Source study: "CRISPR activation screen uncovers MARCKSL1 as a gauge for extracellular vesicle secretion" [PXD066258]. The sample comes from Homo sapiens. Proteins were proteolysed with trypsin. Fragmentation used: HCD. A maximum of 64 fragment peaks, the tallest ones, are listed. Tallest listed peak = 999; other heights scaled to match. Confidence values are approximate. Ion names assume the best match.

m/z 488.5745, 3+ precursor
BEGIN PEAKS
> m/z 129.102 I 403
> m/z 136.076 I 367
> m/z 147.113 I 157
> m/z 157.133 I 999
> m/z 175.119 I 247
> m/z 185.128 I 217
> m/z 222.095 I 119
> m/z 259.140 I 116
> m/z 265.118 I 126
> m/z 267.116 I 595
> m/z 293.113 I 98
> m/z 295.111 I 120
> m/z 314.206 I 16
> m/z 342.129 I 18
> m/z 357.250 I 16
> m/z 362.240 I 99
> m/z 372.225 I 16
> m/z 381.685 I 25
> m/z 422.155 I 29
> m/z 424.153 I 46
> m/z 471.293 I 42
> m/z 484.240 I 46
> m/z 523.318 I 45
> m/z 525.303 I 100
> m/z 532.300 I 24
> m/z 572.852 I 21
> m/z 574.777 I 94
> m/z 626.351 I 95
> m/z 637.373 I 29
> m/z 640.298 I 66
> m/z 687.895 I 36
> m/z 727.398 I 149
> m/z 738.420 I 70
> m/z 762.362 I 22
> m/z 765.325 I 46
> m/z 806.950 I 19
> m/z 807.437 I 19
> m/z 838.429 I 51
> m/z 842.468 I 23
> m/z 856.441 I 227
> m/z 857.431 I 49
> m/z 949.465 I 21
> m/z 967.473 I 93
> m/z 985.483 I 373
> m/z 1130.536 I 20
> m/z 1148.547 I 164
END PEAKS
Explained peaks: 147.11 -> y1, 362.24 -> y3, 525.30 -> y4, 626.35 -> y5, 727.40 -> y6, 856.44 -> y7, 985.48 -> y8, 1148.55 -> y9, 574.78 -> y9++, 640.30 -> y10++, 185.13 -> b2, 129.10 -> y1-H2O, 838.43 -> y7-H2O, 967.47 -> y8-H2O, 484.24 -> y8-H2O++, 1130.54 -> y9-H2O, 157.13 -> a2, 265.12 -> int TY, 267.12 -> int MY-CO, 293.11 -> int YE, 295.11 -> int MY, 422.16 -> int YEE, 424.15 -> int MYE, 136.08 -> imm. Y
Assignment: AIMYEETTYSKK
Match confidence: near certain
Modified residues: none | Chemical formula: C65H102N14O22S | Calculated mass: 1462.7014 Da | Precursor mass error: +0.2 ppm | Intensity explained: 82% | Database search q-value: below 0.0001 | Source protein: DNA mismatch repair protein Msh6 (MSH6, P52701) | Protein positions: 842-853 | Species: Homo sapiens